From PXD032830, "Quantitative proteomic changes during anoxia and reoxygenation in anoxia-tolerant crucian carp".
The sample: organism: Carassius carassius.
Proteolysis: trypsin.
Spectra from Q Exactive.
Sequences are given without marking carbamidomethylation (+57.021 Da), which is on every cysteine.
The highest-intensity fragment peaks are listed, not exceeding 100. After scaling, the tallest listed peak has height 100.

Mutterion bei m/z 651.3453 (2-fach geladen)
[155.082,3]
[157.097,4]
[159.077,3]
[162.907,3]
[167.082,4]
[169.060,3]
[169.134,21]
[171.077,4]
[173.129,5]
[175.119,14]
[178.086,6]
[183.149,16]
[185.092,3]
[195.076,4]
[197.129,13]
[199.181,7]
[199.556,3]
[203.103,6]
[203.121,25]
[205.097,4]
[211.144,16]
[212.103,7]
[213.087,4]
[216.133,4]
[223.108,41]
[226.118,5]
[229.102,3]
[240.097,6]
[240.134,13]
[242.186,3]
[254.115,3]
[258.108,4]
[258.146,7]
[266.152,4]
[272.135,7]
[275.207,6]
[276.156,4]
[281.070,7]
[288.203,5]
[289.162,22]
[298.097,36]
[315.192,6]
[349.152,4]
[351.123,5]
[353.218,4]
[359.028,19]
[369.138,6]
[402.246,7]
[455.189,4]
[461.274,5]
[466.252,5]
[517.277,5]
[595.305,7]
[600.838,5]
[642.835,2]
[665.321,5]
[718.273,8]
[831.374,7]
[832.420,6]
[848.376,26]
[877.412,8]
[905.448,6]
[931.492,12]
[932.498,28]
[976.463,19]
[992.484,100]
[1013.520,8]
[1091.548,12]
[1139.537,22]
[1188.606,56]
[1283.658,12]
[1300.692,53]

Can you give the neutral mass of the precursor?
Using (m/z − 1.00728) × 2, the mass is 1300.676 Da.

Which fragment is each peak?
183.149 -> a2, 211.144 -> b2, 275.207 -> y2, 461.274 -> y4, 642.835 -> prec-17^2, 905.448 -> y8, 992.484 -> y9, 1091.548 -> y10, 1188.606 -> y11

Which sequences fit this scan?
1. LPVSGSYHGEKK	secure

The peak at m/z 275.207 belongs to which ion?
The signal at m/z 275.207 corresponds to y2, namely the last 2 residues (KK), charge 1+.